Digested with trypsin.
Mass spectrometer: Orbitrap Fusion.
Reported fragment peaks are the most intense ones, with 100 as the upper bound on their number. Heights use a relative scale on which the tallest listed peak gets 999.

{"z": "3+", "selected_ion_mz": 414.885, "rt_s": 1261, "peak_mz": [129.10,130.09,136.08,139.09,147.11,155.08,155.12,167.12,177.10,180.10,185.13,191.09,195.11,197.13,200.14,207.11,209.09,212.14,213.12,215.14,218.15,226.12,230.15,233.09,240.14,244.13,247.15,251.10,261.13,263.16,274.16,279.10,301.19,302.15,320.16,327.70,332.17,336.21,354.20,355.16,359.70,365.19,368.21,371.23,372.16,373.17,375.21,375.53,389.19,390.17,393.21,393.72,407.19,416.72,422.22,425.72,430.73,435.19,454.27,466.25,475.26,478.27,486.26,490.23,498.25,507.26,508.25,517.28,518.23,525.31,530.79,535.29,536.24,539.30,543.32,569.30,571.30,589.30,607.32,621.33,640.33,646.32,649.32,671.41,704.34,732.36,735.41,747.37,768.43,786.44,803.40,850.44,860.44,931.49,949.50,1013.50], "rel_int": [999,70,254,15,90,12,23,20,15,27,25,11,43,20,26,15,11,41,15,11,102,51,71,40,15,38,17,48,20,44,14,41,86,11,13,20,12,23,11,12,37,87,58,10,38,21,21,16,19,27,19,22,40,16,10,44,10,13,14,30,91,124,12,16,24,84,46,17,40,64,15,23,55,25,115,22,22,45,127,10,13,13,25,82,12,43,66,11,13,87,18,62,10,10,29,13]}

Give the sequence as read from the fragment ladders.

Precursor: m/z 414.885; charge: 3+; neutral mass: 1241.633 Da.

y series | from C-terminus | start H2O + H+ (19.018):
y1 147.11: +128.09 = K
y2 218.15: +71.04 = A
y3 365.19: +147.04 = M(+15.99)
y4 478.27: +113.08 = L/I
y5 607.32: +129.05 = E
y6 735.41: +128.09 = K
y7 850.44: +115.03 = D
y8 1013.50: +163.06 = Y
What is left from the last y ion to MH+: 229.14 = possibly K + T (order not shown)

In the b series, reading runs from the N-terminus and begins at a proton (1.007):
b2 230.15: +229.14 = possibly K + T (order not shown)
b3 393.21: +163.06 = Y

Reading, N- to C-terminus: <gap 229.14>YDKELM[+15.9949]AK (unresolved stretches are given as masses). Leu and Ile weigh the same, so both are written L.

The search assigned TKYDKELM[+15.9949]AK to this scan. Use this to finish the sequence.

The gap of 229.14 is TK, calculated 229.143.
Calculated mass 1241.633 Da; observed 1241.633 Da.

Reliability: firm, 99%
Fragment matches: [(147.11, "y1"), (218.15, "y2"), (365.19, "y3"), (478.27, "y4"), (607.32, "y5"), (735.41, "y6"), (368.21, "y6^2"), (850.44, "y7"), (425.72, "y7^2"), (1013.50, "y8"), (507.26, "y8^2"), (571.30, "y9^2"), (230.15, "b2"), (393.21, "b3"), (129.10, "y1-H2O"), (130.09, "y1-NH3"), (200.14, "y2-H2O"), (301.19, "y3-CH4SO"), (543.32, "y5-CH4SO"), (589.30, "y5-H2O"), (671.41, "y6-CH4SO"), (336.21, "y6-CH4SO^2"), (359.70, "y6-NH3^2"), (786.44, "y7-CH4SO"), (393.72, "y7-CH4SO^2"), (949.50, "y8-CH4SO"), (475.26, "y8-CH4SO^2"), (498.25, "y8-H2O^2"), (539.30, "y9-CH4SO^2"), (212.14, "b2-H2O"), (213.12, "b2-NH3"), (375.21, "b3-H2O"), (490.23, "b4-H2O"), (747.37, "b6-H2O"), (430.73, "b7-H2O^2"), (332.17, "LM[+15.9949]A internal"), (355.16, "DKE-H2O internal"), (371.23, "KEL internal"), (372.16, "ELM[+15.9949]-H2O internal"), (373.17, "DKE internal"), (390.17, "ELM[+15.9949] internal"), (407.19, "KYD internal"), (486.26, "DKEL internal"), (535.29, "KYDK internal"), (536.24, "YDKE internal"), (136.08, "Y immonium")]